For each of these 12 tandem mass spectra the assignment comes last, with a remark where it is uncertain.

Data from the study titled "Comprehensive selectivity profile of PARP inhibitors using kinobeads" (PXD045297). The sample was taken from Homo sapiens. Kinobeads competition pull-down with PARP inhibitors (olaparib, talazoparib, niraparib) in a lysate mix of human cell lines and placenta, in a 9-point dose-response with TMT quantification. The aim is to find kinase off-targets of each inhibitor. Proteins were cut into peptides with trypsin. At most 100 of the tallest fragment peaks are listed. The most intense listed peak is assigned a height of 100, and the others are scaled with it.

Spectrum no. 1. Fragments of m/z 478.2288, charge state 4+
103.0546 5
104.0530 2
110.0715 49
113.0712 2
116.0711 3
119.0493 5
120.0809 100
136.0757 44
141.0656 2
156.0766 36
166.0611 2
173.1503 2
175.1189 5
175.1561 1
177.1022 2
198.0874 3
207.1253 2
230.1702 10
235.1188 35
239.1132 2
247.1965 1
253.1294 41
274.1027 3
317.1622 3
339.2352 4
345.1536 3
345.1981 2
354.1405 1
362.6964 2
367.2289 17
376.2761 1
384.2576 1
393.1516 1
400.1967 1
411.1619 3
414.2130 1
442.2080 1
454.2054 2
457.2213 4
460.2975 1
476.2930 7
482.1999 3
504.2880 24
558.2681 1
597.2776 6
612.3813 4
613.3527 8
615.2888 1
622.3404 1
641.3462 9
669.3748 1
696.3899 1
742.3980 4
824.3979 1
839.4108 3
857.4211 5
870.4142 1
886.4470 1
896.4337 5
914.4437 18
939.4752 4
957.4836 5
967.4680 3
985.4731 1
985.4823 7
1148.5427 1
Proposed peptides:
  [TMT6plex]-HHHTDGAYFGTGFPH (99%)
Identified fragments: 110.0715 [imm H], 120.0809 [imm F], 136.0757 [imm Y], 156.0766 [y1+], 230.1702 [cleaved tag], 235.1188 [y2-H2O+], 239.1132 [HT internal], 253.1294 [y2+], 274.1027 [TDG internal], 339.2352 [a1+], 354.1405 [HTD internal], 362.6964 [b4-H2O++], 367.2289 [b1+], 400.1967 [y3+], 411.1619 [HTDG internal], 454.2054 [y8-H2O++], 457.2213 [y4+], 476.2930 [a2+], 504.2880 [b2+], 558.2681 [y5+], 597.2776 [y6-H2O+], 613.3527 [a3+], 615.2888 [y6+], 641.3462 [b3+], 742.3980 [b4+], 839.4108 [b5-H2O+], 857.4211 [b5+], 886.4470 [a6+], 896.4337 [b6-H2O+], 914.4437 [b6+], 957.4836 [a7+], 967.4680 [b7-H2O+], 985.4823 [b7+], 1148.5427 [b8+]

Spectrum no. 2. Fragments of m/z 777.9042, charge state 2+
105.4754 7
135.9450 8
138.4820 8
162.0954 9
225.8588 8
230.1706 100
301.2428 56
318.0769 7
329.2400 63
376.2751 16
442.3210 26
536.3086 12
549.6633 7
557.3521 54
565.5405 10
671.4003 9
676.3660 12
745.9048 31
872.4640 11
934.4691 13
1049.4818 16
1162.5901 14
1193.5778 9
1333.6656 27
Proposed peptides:
  [TMT6plex]-VIDNGSGM[Oxidation]C[Carbamidomethyl]K[TMT6plex] (99%)
Identified fragments: 230.1706 [cleaved tag], 301.2428 [a1+], 329.2400 [b1+], 376.2751 [y1+], 442.3210 [b2+], 536.3086 [y2+], 557.3521 [b3+], 671.4003 [b4+], 676.3660 [y4-CH4SO+], 745.9048 [precursor-CH4SO++], 872.4640 [b7+], 934.4691 [y7-CH4SO+]

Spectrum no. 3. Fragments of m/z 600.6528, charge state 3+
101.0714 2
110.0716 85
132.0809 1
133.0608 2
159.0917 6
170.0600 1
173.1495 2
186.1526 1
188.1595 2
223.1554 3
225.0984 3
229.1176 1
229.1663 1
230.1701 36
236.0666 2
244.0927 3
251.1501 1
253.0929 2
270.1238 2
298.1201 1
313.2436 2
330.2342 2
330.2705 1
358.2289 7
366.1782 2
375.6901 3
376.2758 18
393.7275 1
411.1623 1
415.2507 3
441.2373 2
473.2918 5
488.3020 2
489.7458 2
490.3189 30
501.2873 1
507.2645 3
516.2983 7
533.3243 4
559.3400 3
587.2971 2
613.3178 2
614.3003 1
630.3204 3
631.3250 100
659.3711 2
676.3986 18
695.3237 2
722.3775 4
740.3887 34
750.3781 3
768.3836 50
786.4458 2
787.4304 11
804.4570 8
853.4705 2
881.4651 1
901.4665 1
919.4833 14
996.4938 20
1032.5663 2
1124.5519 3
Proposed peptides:
  [TMT6plex]-QGTDHIDQWNK[TMT6plex] (99%)
Identified fragments: 101.0714 [imm Q], 110.0716 [imm H], 159.0917 [imm W], 223.1554 [HI-CO internal], 225.0984 [DH-CO internal], 229.1176 [ID internal], 230.1701 [cleaved tag], 244.0927 [DQ internal], 251.1501 [HI internal], 253.0929 [DH internal], 330.2342 [a1+], 358.2289 [b1+], 366.1782 [DHI internal], 375.6901 [b5-H2O++], 376.2758 [y1+], 411.1623 [GTDH internal], 415.2507 [b2+], 441.2373 [b6++], 473.2918 [y2-NH3+], 488.3020 [a3+], 489.7458 [b7-H2O++], 490.3189 [y2+], 516.2983 [b3+], 613.3178 [b4-H2O+], 614.3003 [b4-NH3+], 631.3250 [b4+], 659.3711 [y3-NH3+], 676.3986 [y3+], 740.3887 [a5+], 750.3781 [b5-H2O+], 768.3836 [b5+], 786.4458 [y4-H2O+], 787.4304 [y4-NH3+], 804.4570 [y4+], 853.4705 [a6+], 881.4651 [b6+], 901.4665 [y5-H2O+], 919.4833 [y5+], 996.4938 [b7+], 1032.5663 [y6+], 1124.5519 [b8+]

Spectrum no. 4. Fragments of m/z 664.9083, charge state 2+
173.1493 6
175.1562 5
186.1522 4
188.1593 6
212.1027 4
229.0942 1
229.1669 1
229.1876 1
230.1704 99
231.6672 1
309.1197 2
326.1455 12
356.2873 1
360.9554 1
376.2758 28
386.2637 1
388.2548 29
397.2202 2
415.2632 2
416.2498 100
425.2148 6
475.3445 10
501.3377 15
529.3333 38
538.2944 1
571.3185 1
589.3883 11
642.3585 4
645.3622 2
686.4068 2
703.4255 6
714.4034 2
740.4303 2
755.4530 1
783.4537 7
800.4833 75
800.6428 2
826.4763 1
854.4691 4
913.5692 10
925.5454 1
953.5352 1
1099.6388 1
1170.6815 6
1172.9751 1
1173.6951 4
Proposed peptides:
  [TMT6plex]-WIPNNVK[TMT6plex] (50%)
  [TMT6plex]-WLPNNVK[TMT6plex] (50%)
The sequence fits with Ile and with Leu.
Identified fragments (top candidate): 212.1027 [PN internal], 229.0942 [NN internal], 230.1704 [cleaved tag], 326.1455 [PNN internal], 376.2758 [y1+], 388.2548 [a1+], 416.2498 [b1+], 425.2148 [PNNV internal], 475.3445 [y2+], 501.3377 [a2+], 529.3333 [b2+], 589.3883 [y3+], 686.4068 [y4-NH3+], 703.4255 [y4+], 740.4303 [b4+], 783.4537 [y5-NH3+], 800.4833 [y5+], 826.4763 [a5+], 854.4691 [b5+], 913.5692 [y6+], 925.5454 [a6+], 953.5352 [b6+]

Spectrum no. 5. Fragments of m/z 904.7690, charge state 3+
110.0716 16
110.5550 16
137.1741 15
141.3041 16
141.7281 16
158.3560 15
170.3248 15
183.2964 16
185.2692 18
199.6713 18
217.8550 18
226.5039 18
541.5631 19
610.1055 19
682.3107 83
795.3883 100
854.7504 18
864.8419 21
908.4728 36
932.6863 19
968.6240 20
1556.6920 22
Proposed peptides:
  [TMT6plex]-C[Carbamidomethyl]YELLVGNPPFESASHNETYR (60%)
Identified fragments: 110.0716 [imm H], 682.3107 [b3+], 795.3883 [b4+], 908.4728 [b5+]

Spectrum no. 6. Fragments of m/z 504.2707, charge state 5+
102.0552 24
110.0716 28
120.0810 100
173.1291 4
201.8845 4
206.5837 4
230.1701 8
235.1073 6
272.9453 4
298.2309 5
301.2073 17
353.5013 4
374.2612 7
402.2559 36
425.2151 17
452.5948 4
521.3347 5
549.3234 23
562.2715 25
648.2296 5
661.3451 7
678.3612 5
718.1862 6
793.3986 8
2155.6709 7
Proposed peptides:
  [TMT6plex]-ATFEDFQIRPHALTVHSYR (90%)
Identified fragments: 102.0552 [imm E], 110.0716 [imm H], 120.0810 [imm F], 230.1701 [cleaved tag], 301.2073 [b1+], 374.2612 [a2+], 402.2559 [b2+], 425.2151 [y3+], 521.3347 [a3+], 549.3234 [b3+], 562.2715 [y4+], 661.3451 [y5+], 678.3612 [b4+], 793.3986 [b5+]

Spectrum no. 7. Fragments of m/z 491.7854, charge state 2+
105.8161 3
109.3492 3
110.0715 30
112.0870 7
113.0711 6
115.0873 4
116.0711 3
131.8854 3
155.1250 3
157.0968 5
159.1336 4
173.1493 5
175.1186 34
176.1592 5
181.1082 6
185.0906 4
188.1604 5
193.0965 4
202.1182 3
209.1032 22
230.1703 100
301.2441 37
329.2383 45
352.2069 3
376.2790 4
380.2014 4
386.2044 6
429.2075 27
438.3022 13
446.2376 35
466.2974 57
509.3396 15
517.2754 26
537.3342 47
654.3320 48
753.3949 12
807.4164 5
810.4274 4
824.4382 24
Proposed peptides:
  [TMT6plex]-VHAPSSR (85%)
Identified fragments: 110.0715 [imm H], 112.0870 [imm R-NH3], 157.0968 [PS-CO internal], 175.1186 [y1+], 181.1082 [HA-CO internal], 185.0906 [PS internal], 209.1032 [HA internal], 230.1703 [cleaved tag], 301.2441 [a1+], 329.2383 [b1+], 352.2069 [b5-H2O++], 429.2075 [y4-NH3+], 438.3022 [a2+], 446.2376 [y4+], 466.2974 [b2+], 509.3396 [a3+], 517.2754 [y5+], 537.3342 [b3+], 654.3320 [y6+]

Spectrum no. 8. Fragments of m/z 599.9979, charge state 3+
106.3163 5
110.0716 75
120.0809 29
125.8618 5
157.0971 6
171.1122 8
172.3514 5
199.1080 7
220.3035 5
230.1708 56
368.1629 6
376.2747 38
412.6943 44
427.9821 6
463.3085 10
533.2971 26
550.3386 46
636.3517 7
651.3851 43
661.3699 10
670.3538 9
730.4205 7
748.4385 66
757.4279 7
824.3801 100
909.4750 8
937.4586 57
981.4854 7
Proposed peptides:
  [TMT6plex]-RC[Carbamidomethyl]YDLIPTSSK[TMT6plex] (90%)
Identified fragments: 171.1122 [PT-CO internal], 199.1080 [PT internal], 230.1708 [cleaved tag], 376.2747 [y1+], 412.6943 [b4++], 463.3085 [y2+], 550.3386 [y3+], 651.3851 [y4+], 730.4205 [y5-H2O+], 748.4385 [y5+], 824.3801 [b4+], 909.4750 [a5+], 937.4586 [b5+]

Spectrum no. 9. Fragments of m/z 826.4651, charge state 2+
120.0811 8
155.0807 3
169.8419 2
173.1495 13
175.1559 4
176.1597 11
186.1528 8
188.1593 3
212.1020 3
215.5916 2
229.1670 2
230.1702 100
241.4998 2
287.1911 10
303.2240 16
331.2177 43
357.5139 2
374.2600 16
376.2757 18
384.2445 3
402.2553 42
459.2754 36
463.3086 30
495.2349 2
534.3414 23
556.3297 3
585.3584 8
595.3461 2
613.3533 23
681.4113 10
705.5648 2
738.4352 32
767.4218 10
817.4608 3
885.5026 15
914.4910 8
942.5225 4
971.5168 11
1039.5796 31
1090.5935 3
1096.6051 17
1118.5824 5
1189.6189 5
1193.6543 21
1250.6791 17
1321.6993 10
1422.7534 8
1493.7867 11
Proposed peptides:
  [TMT6plex]-TAGPGPGFGFASK[TMT6plex] (99%)
Identified fragments: 120.0811 [imm F], 155.0807 [GP internal], 212.1020 [GPG internal], 230.1702 [cleaved tag], 303.2240 [a1+], 331.2177 [b1+], 374.2600 [a2+], 376.2757 [y1+], 384.2445 [b2-H2O+], 402.2553 [b2+], 459.2754 [b3+], 463.3086 [y2+], 534.3414 [y3+], 556.3297 [b4+], 585.3584 [a5+], 595.3461 [b5-H2O+], 613.3533 [b5+], 681.4113 [y4+], 738.4352 [y5+], 767.4218 [b7+], 817.4608 [precursor-H2O++], 885.5026 [y6+], 914.4910 [b8+], 942.5225 [y7+], 971.5168 [b9+], 1039.5796 [y8+], 1090.5935 [a10+], 1096.6051 [y9+], 1118.5824 [b10+], 1189.6189 [b11+], 1193.6543 [y10+], 1250.6791 [y11+], 1321.6993 [y12+]

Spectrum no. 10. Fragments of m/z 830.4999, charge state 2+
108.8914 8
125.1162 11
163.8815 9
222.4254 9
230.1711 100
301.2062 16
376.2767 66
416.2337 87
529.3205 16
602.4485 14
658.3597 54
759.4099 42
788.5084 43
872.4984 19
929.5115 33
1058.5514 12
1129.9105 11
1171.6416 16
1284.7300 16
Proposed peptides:
  [TMT6plex]-ADIETIGEILK[TMT6plex] (99%)
Identified fragments: 230.1711 [cleaved tag], 301.2062 [b1+], 376.2767 [y1+], 416.2337 [b2+], 529.3205 [b3+], 602.4485 [y3+], 658.3597 [b4+], 759.4099 [b5+], 788.5084 [y5+], 872.4984 [b6+], 929.5115 [b7+], 1058.5514 [b8+], 1171.6416 [b9+], 1284.7300 [b10+]

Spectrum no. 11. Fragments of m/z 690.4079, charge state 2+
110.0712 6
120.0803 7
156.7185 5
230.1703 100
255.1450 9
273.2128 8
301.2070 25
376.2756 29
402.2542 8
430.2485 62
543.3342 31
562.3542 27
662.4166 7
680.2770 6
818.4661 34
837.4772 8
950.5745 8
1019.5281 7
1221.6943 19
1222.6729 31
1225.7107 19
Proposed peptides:
  [TMT6plex]-AELFQWK[TMT6plex] (98%)
Identified fragments: 120.0803 [imm F], 230.1703 [cleaved tag], 273.2128 [a1+], 301.2070 [b1+], 376.2756 [y1+], 402.2542 [a2+], 430.2485 [b2+], 543.3342 [b3+], 562.3542 [y2+], 818.4661 [b5+], 837.4772 [y4+], 950.5745 [y5+]

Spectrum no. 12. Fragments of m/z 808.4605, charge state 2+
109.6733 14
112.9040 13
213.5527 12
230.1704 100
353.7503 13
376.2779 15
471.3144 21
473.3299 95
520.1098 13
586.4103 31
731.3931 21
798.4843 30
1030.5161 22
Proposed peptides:
  [TMT6plex]-LQMESPDLPK[TMT6plex] (99%)
Identified fragments: 230.1704 [cleaved tag], 376.2779 [y1+], 471.3144 [b2+], 473.3299 [y2+], 586.4103 [y3+], 731.3931 [b4+], 798.4843 [y5+], 1030.5161 [b7+]